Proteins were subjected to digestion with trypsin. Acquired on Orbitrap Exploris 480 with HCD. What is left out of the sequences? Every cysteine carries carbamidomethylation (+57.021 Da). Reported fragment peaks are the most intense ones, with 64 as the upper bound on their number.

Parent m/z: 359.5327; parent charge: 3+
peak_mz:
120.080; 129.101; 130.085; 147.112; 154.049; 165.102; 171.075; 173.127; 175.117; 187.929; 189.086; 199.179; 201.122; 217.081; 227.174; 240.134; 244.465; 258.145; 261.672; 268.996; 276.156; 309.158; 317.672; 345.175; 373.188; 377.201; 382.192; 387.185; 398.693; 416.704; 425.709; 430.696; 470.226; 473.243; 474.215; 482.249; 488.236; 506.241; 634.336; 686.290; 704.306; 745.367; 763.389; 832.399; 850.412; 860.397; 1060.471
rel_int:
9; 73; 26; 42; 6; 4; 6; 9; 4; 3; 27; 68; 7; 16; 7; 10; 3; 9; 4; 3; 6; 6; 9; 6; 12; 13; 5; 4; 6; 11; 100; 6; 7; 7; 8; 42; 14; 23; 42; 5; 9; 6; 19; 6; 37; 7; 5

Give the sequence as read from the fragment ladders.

Given a precursor m/z of 359.5327 and a charge of 3+, the neutral mass equals 1075.576 Da.

y ions, from the C-terminus, starting at water plus a proton (19.018):
y1 147.112: +128.094 = K
y2 276.156: +129.044 = E
y3 377.201: +101.045 = T
y4 506.241: +129.040 = E
y5 634.336: +128.095 = K
y7 850.412: +216.076 = tentatively D + T, or E + S, order unknown
Last y -> MH+ (whole peptide): 226.17 = a gap consistent with L/I + L/I

That gives <226.17><216.076>KETEK; these steps do not settle the rest.

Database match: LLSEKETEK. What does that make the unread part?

LL accounts for the 226.17 gap (calc. 226.168).
SE accounts for the 216.076 gap (calc. 216.075).
Total: 1075.576 Da calculated, 1075.576 Da from the precursor.

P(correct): 99%
Ions assigned: 147.112 [y1], 276.156 [y2], 377.201 [y3], 506.241 [y4], 634.336 [y5], 317.672 [y5^2], 382.192 [y6^2], 850.412 [y7], 425.709 [y7^2], 482.249 [y8^2], 227.174 [b2], 129.101 [y1-H2O], 130.085 [y1-NH3], 258.145 [y2-H2O], 488.236 [y4-H2O], 309.158 [y5-NH3^2], 745.367 [y6-H2O], 373.188 [y6-H2O^2], 832.399 [y7-H2O], 416.704 [y7-H2O^2], 473.243 [y8-H2O^2], 199.179 [a2], 173.127 [LS-CO internal], 189.086 [SE-CO internal], 201.122 [LS internal], 217.081 [SE internal], 345.175 [SEK internal], 387.185 [EKE internal], 474.215 [SEKE internal]